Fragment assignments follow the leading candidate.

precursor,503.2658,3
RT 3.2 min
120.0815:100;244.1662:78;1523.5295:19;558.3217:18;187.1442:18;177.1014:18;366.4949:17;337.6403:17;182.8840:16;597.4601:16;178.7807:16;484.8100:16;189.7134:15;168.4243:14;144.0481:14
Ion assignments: {"244.17": "y2+ +PK", "558.32": "y5+ +NSI", "120.08": "immonium F"}
Proposed sequence: ETLMQSLFNSIPK
Probability: 60%
Could also be: -

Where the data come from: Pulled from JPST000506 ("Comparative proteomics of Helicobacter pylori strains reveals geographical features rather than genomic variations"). The sample: organism: Helicobacter pylori. Digested with trypsin.